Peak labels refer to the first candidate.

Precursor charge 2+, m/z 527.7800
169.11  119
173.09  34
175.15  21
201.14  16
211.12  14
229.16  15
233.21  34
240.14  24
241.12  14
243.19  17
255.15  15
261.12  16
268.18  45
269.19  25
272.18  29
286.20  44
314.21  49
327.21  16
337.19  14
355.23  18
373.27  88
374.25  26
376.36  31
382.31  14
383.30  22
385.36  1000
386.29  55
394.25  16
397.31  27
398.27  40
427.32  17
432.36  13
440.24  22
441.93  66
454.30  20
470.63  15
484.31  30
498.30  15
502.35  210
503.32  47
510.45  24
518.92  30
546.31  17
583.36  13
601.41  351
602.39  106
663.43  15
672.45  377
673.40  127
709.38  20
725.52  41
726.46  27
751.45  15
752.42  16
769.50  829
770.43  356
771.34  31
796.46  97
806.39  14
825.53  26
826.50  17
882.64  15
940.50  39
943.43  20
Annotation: y1 (175.15), y2 (272.18), y3 (373.27), y4 (502.35), y5 (601.41), y6 (672.45), y7 (769.50), y7^2 (385.36), y8^2 (441.93), b2 (173.09), b3 (286.20), b4 (383.30), b5 (454.30), y4-H2O (484.31), b3-H2O (268.18), p-H2O^2 (518.92), y3 iso1 (374.25), y4 iso1 (503.32), y5 iso1 (602.39), y6 iso1 (673.40), y7 iso1 (770.43)
Suggested sequence: GDLPAVETPR
Estimated probability: 0.99
Next best: none found
PTMs: none | Theoretical neutral mass: 1053.5455 Da | Intensity explained: 78% | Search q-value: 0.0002 | Stretches of unproven order: G1-D2

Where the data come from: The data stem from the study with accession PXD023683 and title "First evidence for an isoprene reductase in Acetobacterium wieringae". Recorded for this sample: organism: enrichment culture (Acetobacterium wieringae and Comamonas sp.); material: cells; medium: H2/bicarbonate minimal medium; treatment: no isoprene; time: 10 days. Digestion: trypsin. Acquisition: HCD on Orbitrap Fusion Lumos. Expect fragment mass errors of up to 0.5 m/z.